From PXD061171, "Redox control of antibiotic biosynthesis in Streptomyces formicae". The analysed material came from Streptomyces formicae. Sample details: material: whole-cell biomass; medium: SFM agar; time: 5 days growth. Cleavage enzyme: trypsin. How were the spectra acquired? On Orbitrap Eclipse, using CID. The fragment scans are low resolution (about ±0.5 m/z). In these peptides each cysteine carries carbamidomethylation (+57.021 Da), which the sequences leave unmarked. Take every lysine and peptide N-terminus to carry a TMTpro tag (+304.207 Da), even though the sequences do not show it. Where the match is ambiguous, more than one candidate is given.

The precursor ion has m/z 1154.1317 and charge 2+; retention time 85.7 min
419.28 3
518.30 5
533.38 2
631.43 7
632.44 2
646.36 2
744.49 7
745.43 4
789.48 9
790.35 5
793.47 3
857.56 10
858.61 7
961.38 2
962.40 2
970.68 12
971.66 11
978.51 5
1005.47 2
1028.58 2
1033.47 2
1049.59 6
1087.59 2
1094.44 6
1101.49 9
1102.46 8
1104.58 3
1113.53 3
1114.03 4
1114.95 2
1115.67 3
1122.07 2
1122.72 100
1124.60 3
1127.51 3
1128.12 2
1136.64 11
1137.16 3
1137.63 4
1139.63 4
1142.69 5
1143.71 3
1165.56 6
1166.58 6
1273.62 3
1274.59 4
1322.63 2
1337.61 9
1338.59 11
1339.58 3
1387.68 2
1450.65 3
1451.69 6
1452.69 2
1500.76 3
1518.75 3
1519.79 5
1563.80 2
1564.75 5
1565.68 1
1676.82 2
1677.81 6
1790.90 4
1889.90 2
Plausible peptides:
- NVILLIGDGM[+15.9949]GDSEITLAR [almost certain]
Modified residues: oxidation on M10 | Formula: C93[13C]7H172N24[15N]2O33S | Calculated monoisotopic mass: 2306.2476 Da | Mass error: +0.5 ppm | Explained intensity: 30% | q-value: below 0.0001 | Protein: Alkaline phosphatase (KY5_4199c, A0A291QCJ4) | Measured neutral mass: 2306.249 Da | Order not fixed by the main ion series: G7-D8, G9-M10, G11-D12, S13-R19
Labelled peaks:
419.28 3 b1
518.30 5 b2
533.38 2 ?
631.43 7 b3
632.44 2 b3 iso1
646.36 2 ?
744.49 7 b4
745.43 4 b4 iso1
789.48 9 y7
790.35 5 y7 iso1
793.47 3 ?
857.56 10 b5
858.61 7 b5 iso1
961.38 2 y9
962.40 2 y9 iso1
970.68 12 b6
971.66 11 ?
978.51 5 ?
1005.47 2 ?
1028.58 2 ?
1033.47 2 ?
1049.59 6 ?
1087.59 2 ?
1094.44 6 ?
1101.49 9 ?
1102.46 8 ?
1104.58 3 ?
1113.53 3 ?
1114.03 4 ?
1114.95 2 ?
1115.67 3 ?
1122.07 2 ?
1122.72 100 ?
1124.60 3 b8-H2O
1127.51 3 ?
1128.12 2 ?
1136.64 11 ?
1137.16 3 ?
1137.63 4 ?
1139.63 4 ?
1142.69 5 b8
1143.71 3 b8 iso1
1165.56 6 y11
1166.58 6 ?
1273.62 3 ?
1274.59 4 ?
1322.63 2 ?
1337.61 9 y13
1338.59 11 ?
1339.58 3 ?
1387.68 2 ?
1450.65 3 y14
1451.69 6 ?
1452.69 2 ?
1500.76 3 b12-H2O
1518.75 3 b12
1519.79 5 ?
1563.80 2 y15
1564.75 5 ?
1565.68 1 ?
1676.82 2 y16
1677.81 6 ?
1790.90 4 ?
1889.90 2 ?